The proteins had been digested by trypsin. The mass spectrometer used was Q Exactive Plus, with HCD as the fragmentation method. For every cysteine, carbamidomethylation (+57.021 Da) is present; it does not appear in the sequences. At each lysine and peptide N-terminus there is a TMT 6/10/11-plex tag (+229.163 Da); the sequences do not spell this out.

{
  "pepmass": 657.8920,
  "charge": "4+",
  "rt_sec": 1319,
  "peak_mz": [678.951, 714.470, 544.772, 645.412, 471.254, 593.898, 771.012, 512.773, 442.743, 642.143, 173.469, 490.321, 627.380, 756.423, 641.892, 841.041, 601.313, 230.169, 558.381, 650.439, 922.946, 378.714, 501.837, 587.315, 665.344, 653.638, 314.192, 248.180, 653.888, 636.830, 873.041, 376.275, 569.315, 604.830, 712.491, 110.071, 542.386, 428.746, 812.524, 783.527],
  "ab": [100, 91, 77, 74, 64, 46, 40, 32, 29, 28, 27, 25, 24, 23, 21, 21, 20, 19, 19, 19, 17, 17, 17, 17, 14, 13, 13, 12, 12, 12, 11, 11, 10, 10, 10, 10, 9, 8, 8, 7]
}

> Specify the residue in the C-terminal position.
Residue: lysine (K).

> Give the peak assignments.
ion	m/z
imm(H)	110.071
tag ion	230.169
b3^2+	314.192
y1	376.275
b4^2+	378.714
b5^2+	442.743
b6^2+	471.254
b2	490.321
y5^2+	501.837
internal-AIK	542.386
b7^2+	544.772
y6^2+	558.381
y7^2+	593.898
b8^2+	601.313
b3	627.380
b9^2+	636.830
p-CH4SO^4+	641.892
p-CH4SO^4+ M+1	642.143
y4	645.412
y8^2+	650.439
p-NH3^4+	653.638
p-NH3^4+ M+1	653.888
b10^2+	665.344
y9^2+	678.951
y10^2+	714.470
b4	756.423
y11^2+	771.012
y13-CH4SO^2+	841.041
y13^2+	873.041

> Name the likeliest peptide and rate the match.
FIHEQGM(ox)LAGIAIKPATK [99%]